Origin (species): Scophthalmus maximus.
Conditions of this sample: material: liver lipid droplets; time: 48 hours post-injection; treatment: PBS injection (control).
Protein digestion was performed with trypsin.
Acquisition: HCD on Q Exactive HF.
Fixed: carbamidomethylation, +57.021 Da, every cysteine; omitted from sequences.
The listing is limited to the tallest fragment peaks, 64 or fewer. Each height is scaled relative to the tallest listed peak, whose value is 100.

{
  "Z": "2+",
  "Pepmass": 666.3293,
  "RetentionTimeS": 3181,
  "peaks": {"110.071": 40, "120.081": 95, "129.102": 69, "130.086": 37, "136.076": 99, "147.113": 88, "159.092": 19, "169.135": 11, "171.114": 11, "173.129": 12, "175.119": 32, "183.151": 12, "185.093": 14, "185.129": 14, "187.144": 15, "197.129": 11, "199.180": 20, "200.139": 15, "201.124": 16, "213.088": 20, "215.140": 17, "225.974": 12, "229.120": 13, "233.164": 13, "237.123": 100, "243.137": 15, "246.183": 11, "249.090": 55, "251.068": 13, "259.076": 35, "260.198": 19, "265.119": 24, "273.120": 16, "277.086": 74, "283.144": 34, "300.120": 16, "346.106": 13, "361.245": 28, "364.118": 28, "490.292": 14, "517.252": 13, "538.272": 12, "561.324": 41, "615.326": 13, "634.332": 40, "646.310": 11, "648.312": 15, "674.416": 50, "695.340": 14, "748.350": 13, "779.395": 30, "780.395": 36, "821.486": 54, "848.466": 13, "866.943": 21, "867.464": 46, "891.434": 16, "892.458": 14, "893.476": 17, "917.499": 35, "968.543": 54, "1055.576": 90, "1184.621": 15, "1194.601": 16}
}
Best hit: M[Oxidation]ESFFLAETIK
Confidence: firm
Elemental formula: C61H94N12O19S
Monoisotopic mass: 1330.6479 Da
Mass error: -2.9 ppm
Share of listed intensity explained: 53%
Order taken from the database: none
Explained peaks:
120.081  imm. F
1055.576  y9
147.113  y1
277.086  b2
129.102  y1-H2O
249.090  a2
821.486  y7
968.543  y8
674.416  y6
561.324  y5
634.332  precursor-CH4SO++
130.086  y1-NH3
259.076  b2-H2O
361.245  y3
364.118  b3
213.088  b2-CH4SO
260.198  y2
215.140  int TI
300.120  b3-CH4SO
1184.621  y10
187.144  int TI-CO
185.129  int LA
490.292  y4
346.106  b3-H2O
197.129  int TI-H2O